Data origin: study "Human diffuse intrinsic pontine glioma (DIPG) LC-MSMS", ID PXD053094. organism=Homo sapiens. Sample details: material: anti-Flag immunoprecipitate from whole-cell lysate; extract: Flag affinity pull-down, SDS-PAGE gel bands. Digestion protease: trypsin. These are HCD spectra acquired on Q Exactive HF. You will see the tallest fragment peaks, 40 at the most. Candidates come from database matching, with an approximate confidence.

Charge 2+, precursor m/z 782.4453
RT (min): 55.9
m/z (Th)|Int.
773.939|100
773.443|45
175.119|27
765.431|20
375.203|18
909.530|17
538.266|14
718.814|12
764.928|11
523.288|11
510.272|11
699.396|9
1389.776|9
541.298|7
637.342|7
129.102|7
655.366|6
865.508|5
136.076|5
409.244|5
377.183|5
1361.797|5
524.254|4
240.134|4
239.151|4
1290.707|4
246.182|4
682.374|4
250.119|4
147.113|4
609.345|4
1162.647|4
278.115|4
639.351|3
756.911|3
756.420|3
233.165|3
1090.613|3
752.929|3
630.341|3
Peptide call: QKQNRPIPQWIR
Reliability: 90%
Molecular formula: C70H114N24O17 | Theoretical neutral mass: 1562.8794 Da | Precursor error: -2.1 ppm | Intensity explained: 58% | Precursor neutral mass: 1562.876 Da
Annotated peaks: y1 at 175.12, b2-H2O at 239.15, b2-NH3 at 240.13, b10-NH3++ at 630.34, b5 at 655.37, y5-NH3 at 682.37, y5 at 699.40, precursor-H2O++ at 773.44, precursor-NH3++ at 773.94, b7 at 865.51, y7 at 909.53, b9 at 1090.61, y9-NH3 at 1162.65, y10-NH3 at 1290.71, b11 at 1389.78